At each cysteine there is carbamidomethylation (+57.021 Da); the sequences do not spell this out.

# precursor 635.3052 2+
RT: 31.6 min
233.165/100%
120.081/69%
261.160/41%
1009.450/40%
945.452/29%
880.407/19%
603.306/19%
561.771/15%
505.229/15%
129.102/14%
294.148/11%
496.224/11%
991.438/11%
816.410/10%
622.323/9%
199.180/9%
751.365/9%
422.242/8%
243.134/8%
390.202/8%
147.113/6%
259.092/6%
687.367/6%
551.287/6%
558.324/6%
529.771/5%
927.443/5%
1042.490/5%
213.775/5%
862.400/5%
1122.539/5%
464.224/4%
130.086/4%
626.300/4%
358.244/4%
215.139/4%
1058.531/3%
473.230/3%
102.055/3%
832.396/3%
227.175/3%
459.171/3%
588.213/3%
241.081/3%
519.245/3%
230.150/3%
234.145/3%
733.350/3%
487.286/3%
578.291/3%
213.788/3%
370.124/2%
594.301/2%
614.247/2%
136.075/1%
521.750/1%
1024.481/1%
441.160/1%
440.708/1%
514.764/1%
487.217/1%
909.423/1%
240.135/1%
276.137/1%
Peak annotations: 147.11 y1 +K, 294.15 y2 +M[+15.9949], 422.24 y3 +K, 551.29 y4 +E, 622.32 y5 +A, 751.37 y6 +E, 880.41 y7 +E, 440.71 y7++, 1009.45 y8 +E, 505.23 y8++, 1122.54 y9 +L, 561.77 y9++, 261.16 b2 +FL, 390.20 b3 +E, 519.25 b4 +E, 129.10 y1-H2O, 130.09 y1-NH3, 230.15 y2-CH4SO, 276.14 y2-H2O, 358.24 y3-CH4SO, 487.29 y4-CH4SO, 558.32 y5-CH4SO, 687.37 y6-CH4SO, 733.35 y6-H2O, 816.41 y7-CH4SO, 862.40 y7-H2O, 945.45 y8-CH4SO, 991.44 y8-H2O, 473.23 y8-CH4SO++, 496.22 y8-H2O++, 1058.53 y9-CH4SO, 529.77 y9-CH4SO++, 233.17 a2, 603.31 precursor-CH4SO++, 626.30 precursor-H2O++, 215.14 int LE-CO, 241.08 int EE-H2O, 243.13 int LE, 259.09 int EE, 459.17 int EEEA, 102.06 imm E, 120.08 imm F
Top hit: FLEEEAEKM[+15.9949]K [confident, 99%]
Modified residues: oxidation on M9
Chemical formula: C55H88N12O20S
Mass error: -0.0 ppm
Intensity explained: 90%
Bond coverage: 9 of 9
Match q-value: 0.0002
Source protein: Plectin (Plec, Q9QXS1)
Location: 2410-2419
Taxon: Mus musculus
Neutral mass: 1268.596 Da
Order not shown by the fragments: none

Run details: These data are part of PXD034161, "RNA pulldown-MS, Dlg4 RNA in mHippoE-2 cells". Species sampled: Mus musculus. Conditions of this sample: strain: mHippoE-2; material: hippocampal cell line lysate; extract: RNA pulldown, streptavidin-agarose, biotin elution. For digestion, trypsin was used. Note that the instrument was Q Exactive HF.